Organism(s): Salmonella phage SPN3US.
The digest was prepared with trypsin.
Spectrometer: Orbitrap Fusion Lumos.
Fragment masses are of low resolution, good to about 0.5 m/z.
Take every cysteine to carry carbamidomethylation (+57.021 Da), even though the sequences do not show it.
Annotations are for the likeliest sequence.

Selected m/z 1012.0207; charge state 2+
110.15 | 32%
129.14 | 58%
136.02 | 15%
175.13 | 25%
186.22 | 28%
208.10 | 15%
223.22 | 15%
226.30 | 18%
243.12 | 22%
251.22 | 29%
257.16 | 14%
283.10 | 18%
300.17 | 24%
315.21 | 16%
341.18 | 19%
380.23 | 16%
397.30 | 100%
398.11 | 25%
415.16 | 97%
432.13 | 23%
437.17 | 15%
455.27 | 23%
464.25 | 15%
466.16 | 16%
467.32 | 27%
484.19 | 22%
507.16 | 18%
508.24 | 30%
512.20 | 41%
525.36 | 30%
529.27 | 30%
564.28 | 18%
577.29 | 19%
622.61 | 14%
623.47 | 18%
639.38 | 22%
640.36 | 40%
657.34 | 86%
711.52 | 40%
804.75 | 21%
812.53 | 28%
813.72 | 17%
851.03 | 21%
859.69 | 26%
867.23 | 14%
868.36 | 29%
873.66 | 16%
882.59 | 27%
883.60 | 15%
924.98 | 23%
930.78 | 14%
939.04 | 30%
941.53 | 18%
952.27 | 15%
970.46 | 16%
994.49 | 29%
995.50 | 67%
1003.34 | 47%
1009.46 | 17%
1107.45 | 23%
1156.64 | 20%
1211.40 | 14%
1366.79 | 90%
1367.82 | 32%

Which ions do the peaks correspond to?
110.15 is immonium H, 129.14 is y1-18, 186.22 is b2, 243.12 is y2-17, 283.10 is b3-17, 300.17 is b3, 380.23 is y3-17, 397.30 is y3, 415.16 is b4, 508.24 is y4-17, 512.20 is b5-17, 525.36 is y4, 529.27 is b5, 639.38 is b6-18, 640.36 is b6-17, 657.34 is b6, 711.52 is y5, 812.53 is y6, 813.72 is y6 isotope, 882.59 is b15^2, 939.04 is b16^2, 941.53 is y7, 1003.34 is p-18^2, 1156.64 is y9, 1366.79 is y11, 1367.82 is y11 isotope

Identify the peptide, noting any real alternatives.
GKNDNKPLSQETWQHLK (confident, 99%)

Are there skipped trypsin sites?
The peptide has 1, after K2.